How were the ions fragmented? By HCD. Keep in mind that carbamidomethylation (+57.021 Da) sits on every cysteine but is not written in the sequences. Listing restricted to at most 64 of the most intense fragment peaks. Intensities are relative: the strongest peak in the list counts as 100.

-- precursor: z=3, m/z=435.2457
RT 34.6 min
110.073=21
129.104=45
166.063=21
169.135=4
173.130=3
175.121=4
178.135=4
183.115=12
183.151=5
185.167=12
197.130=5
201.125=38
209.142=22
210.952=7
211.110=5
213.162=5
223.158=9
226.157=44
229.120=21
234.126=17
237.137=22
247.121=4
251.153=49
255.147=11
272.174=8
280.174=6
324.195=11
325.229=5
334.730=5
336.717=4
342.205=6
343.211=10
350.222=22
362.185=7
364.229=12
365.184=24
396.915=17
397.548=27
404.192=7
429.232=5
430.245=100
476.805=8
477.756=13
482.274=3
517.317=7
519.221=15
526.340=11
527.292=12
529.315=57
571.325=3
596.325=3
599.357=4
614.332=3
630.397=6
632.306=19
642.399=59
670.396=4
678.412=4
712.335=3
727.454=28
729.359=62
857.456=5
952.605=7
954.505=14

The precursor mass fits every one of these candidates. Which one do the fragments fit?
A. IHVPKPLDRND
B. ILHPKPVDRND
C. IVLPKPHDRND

IHVPKPLDRND, choice A. b and y ions matched in the spectrum: 13 for A, 3 for B and 3 for C.

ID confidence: very high, 99%
Assignments:
729.359	y(6)
251.153	b(2)
365.184	y(6)^2+
350.222	b(3)
110.073	H immonium
632.306	y(5)
519.221	y(4)
954.505	y(8)
477.756	y(8)^2+
527.292	y(9)^2+
223.158	a(2)
404.192	y(3)
429.232	y(7)^2+
325.229	internal VPK
857.456	y(7)
336.717	b(6)^2+
482.274	internal PLDR
596.325	internal PLDRN
712.335	y(6)-17